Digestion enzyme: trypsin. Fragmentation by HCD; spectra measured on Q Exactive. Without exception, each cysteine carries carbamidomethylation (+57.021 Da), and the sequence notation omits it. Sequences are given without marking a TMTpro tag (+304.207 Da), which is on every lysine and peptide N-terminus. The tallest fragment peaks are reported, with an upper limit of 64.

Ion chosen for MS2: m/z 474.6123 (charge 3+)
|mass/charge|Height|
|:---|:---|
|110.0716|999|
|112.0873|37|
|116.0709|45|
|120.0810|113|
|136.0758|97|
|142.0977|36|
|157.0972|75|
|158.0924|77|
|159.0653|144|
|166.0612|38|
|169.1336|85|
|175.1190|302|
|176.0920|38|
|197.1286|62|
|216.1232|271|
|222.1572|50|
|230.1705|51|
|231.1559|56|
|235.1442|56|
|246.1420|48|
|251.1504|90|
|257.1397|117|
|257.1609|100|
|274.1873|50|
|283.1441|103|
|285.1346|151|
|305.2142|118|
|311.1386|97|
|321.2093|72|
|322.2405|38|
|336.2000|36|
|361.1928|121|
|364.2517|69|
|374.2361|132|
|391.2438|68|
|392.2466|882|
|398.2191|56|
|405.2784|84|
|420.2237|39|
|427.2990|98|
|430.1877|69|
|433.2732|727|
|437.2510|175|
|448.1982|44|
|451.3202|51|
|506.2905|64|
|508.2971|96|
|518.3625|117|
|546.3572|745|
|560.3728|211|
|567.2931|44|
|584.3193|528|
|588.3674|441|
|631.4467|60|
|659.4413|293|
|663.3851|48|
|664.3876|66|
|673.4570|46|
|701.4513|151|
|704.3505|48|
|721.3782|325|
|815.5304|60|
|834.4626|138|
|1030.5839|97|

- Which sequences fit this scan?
  SPVLHFYVR 99%

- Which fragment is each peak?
  175.12 [y1] | 274.19 [y2] | 437.25 [y3] | 584.32 [y4] | 721.38 [y5] | 361.19 [y5^2] | 834.46 [y6] | 1030.58 [y8] | 392.25 [b1] | 588.37 [b3] | 701.45 [b4] | 158.09 [y1-NH3] | 257.16 [y2-NH3] | 420.22 [y3-NH3] | 567.29 [y4-NH3] | 704.35 [y5-NH3] | 364.25 [a1] | 560.37 [a3] | 673.46 [a4] | 169.13 [PV-CO internal] | 197.13 [PV internal] | 251.15 [LH internal] | 257.14 [HF-CO internal] | 283.14 [FY-CO internal] | 285.13 [HF internal] | 311.14 [FY internal] | 398.22 [LHF internal] | 448.20 [HFY internal] | 110.07 [imm H] | 112.09 [imm R-NH3] | 120.08 [imm F] | 136.08 [imm Y] | 305.21 [whole tag]

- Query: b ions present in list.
  b1, b3 and b4.

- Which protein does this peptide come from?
  Phosphoribosylformylglycinamidine synthase (PFAS, O15067), residues 2 to 10.